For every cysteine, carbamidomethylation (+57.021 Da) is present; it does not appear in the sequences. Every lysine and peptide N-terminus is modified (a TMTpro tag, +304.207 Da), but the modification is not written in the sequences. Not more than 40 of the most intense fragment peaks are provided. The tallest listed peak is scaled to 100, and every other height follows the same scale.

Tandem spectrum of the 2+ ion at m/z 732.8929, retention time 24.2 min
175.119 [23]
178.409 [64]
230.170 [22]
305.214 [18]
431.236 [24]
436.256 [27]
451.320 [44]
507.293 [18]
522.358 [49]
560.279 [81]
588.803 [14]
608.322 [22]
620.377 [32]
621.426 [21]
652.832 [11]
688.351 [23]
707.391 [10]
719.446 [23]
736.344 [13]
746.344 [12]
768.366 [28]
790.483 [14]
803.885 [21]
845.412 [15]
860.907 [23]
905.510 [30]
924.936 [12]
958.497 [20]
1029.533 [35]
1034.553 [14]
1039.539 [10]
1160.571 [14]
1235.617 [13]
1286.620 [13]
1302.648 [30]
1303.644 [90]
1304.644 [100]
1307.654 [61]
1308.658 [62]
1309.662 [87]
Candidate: MALVADEQQR (99%)
Modifications: only the fixed ones
Error: -1.0 ppm
Matched intensity: 31%
Protein match: AT-rich interactive domain-containing protein 3A (ARID3A, Q99856)
Location: 463-472
Protein's organism: Homo sapiens
Measured neutral mass: 1463.771 Da
Residues the ladder does not order: none
What each peak is:
175.119 y1
305.214 intact tag
431.236 y3
436.256 b1
507.293 b2
560.279 y4
620.377 b3
719.446 b4
746.344 y6
790.483 b5
845.412 y7
905.510 b6
958.497 y8
1029.533 y9
1034.553 b7

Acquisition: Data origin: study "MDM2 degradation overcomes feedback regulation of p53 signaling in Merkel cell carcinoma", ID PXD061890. The origin of the sample is Homo sapiens. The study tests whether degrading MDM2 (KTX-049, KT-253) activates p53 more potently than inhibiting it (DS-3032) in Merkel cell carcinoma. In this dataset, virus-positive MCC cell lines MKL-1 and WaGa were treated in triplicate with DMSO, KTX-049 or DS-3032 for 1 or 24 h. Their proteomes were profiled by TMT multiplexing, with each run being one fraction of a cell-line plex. Digestion of the proteins employed trypsin. Acquisition details: instrument Orbitrap Fusion Lumos, fragmentation HCD.